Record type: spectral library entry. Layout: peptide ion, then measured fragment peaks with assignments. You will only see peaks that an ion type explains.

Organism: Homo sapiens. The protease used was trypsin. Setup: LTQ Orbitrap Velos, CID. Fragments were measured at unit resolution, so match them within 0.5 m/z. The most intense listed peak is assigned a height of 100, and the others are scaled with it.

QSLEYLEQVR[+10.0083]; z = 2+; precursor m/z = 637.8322
-----
629.1  100 parent-H2O++
817.6  14 y6
654.6  11 y5
541.5  10 y4
604.3  9 b5-NH3
946.7  5 y7
717.5  5 b6-NH3
412.5  5 y3
441.4  4 b4-NH3
1073.6  3 b9-NH3
605.3  3 b5-NH3 M+1
818.7  3 y6 M+1
1059.7  3 y8
846.6  2 b7-NH3
284.4  2 y2
1090.7  2 b9
734.6  2 b6
-----
Confidence: 0.99

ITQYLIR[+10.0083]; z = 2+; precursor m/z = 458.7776
-----
702.5  100 y5
574.5  49 y4
352.0  26 y5++
215.2  24 b2
803.6  20 y6
298.4  17 y2
411.6  17 y3
402.5  17 y6++
185.2  15 y1
619.5  13 b5
732.5  12 b6
187.3  11 a2
-----
Confidence: 0.99

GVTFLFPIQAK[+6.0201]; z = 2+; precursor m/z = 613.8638
-----
709.6  100 y6
562.6  49 y5
518.5  42 b5
605.3  34 parent-H2O++
665.6  30 b6
822.7  27 y7
536.2  27 y9++
710.6  24 y6 M+1
500.5  16 b5-H2O
519.5  11 b5 M+1
666.6  10 b6 M+1
647.6  9 b6-H2O
563.6  8 y5 M+1
969.7  8 y8
387.5  8 b4-H2O
823.7  8 y7 M+1
1003.7  4 b9
970.7  4 y8 M+1
875.6  4 b8
501.5  4 b5-H2O M+1
1004.7  3 b9 M+1
258.4  3 b3
1074.6  3 b10
648.6  3 b6-H2O M+1
485.7  2 y8++
637.6  2 a6
1070.7  2 y9
240.4  2 b3-H2O
876.7  2 b8 M+1
1075.7  2 b10 M+1
1071.8  1 y9 M+1
-----
Confidence: 0.99

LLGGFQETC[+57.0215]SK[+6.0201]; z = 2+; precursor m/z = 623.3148
-----
1019.6  100 y9
1020.6  31 y9 M+1
567.0  23 y10++
758.5  21 y6
501.4  14 y4
630.4  12 y5
962.6  11 y8
488.5  10 b5
227.3  9 b2
199.2  9 a2
616.6  8 b6
745.6  8 b7
905.6  8 y7
599.5  8 b6-NH3
460.4  6 a5
-----
Confidence: 0.99

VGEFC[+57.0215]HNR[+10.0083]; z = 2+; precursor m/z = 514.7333
-----
506.1  100 parent-H2O++
465.4  57 y7++
596.4  20 y4
743.4  19 y5
372.5  13 y5++
299.3  12 y2
730.4  9 b6
826.5  7 b7-H2O
185.2  6 y1
286.3  6 b3
433.5  6 b4
597.4  5 y4 M+1
744.5  5 y5 M+1
-----
Confidence: 0.99